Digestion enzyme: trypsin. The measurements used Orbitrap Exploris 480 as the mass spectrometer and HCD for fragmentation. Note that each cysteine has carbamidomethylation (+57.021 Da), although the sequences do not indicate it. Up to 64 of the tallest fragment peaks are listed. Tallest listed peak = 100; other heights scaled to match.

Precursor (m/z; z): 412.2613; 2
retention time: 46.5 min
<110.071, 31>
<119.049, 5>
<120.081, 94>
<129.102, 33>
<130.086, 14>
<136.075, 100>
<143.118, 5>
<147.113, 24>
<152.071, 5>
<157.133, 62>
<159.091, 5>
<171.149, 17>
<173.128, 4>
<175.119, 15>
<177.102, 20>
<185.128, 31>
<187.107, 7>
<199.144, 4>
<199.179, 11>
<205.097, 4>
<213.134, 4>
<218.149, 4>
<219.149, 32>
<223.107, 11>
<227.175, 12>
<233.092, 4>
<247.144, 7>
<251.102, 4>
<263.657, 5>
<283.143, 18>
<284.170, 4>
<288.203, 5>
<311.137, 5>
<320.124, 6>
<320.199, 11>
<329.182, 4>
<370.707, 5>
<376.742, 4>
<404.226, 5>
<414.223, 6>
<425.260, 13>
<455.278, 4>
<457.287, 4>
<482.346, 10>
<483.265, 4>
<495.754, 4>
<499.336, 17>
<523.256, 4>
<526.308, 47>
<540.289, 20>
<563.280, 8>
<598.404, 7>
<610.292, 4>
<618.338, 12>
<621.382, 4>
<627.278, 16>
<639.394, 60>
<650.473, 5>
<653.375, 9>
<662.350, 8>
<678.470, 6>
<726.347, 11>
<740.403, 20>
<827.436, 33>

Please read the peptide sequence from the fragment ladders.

Precursor: m/z 412.2613; charge: 2+; neutral mass: 822.508 Da.

Take water plus a proton (19.018) as the start and read the y series from the C-terminus:
y1 175.119: +156.101 = R
y2 288.203: +113.084 = L/I
y3 425.260: +137.057 = H
y4 526.308: +101.048 = T
y5 639.394: +113.086 = L/I
MH+ - last y ion: 184.12 = maybe A + L/I; order not shown

Reading, N- to C-terminus: [184.12 Da]LTHLR (unresolved stretches are given as masses). Each L may be isoleucine.

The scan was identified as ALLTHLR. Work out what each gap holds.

Gap 184.12 -> AL (184.121)
Peptide mass: 822.508 Da (calculated).

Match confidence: 99%
Peak assignments:
- y1, 175.12
- y2, 288.20
- y3, 425.26
- y4, 526.31
- y4++, 263.66
- y5, 639.39
- y5++, 320.20
- y6++, 376.74
- b2, 185.13
- y5-H2O, 621.38
- a2, 157.13
- immonium H, 110.07
Apparently also in the isolation window: VFYSSLGHQAK, charge 3, m/z 412.88; its peaks: y1 147.11, y2 218.15, b2 247.14, y4 483.27, y5 540.29, y6 653.38, y7 740.40, y8 827.44